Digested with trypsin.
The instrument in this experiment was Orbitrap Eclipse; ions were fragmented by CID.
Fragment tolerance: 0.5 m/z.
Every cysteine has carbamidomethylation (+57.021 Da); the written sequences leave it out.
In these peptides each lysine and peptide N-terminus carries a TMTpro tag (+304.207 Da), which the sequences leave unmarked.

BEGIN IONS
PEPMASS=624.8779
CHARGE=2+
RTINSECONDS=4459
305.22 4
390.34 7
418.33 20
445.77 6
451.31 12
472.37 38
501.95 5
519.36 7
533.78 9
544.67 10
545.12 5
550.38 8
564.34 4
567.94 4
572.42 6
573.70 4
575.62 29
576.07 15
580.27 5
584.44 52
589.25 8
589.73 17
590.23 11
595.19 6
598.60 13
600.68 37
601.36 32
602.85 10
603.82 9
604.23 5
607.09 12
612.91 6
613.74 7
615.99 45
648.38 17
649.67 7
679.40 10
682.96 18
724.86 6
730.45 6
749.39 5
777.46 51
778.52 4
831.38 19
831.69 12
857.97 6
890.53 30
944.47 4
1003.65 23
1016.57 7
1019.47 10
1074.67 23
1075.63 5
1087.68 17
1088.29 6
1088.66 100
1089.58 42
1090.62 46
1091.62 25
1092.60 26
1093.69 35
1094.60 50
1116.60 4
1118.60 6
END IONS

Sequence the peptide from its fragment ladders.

Since the precursor at m/z 624.8779 has charge 2+, its neutral mass is 1247.741 Da.

For the y series, read from the C-terminus and start from water plus a proton (19.018):
y? 472.37: +453.35 = an unresolved gap
y? 601.36: +128.99 = E
y? 730.45: +129.09 = E
y? 831.38: +100.93 = T
Delta mass, final y ion to intact peptide (MH+): 417.37 = L/I with the terminal +304.21

With a proton (1.007) as the starting point, the b ladder from the N-terminus reads:
b1 418.33: +417.32 = L/I with the terminal +304.21
b2 519.36: +101.03 = T
b3 648.38: +129.02 = E
b4 777.46: +129.08 = E
b5 890.53: +113.07 = L/I
b6 1003.65: +113.12 = L/I
b7 1074.67: +71.02 = A
End of the b ladder to MH+ - H2O: 156.07 = R

Matched peptide: LTEELLAR. Calculated mass: 1247.741 Da. Caveat: nothing in these steps tells L from I.

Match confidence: confident, 99%
Peak assignments: [(472.37, "y4"), (601.36, "y5 +E"), (730.45, "y6 +E"), (831.38, "y7 +T"), (418.33, "b1 +L"), (519.36, "b2 +T"), (648.38, "b3 +E"), (777.46, "b4 +E"), (890.53, "b5 +L"), (1003.65, "b6 +L"), (1074.67, "b7 +A"), (390.34, "a1"), (615.99, "parent-H2O++"), (778.52, "b4 isotope"), (1075.63, "b7 isotope")]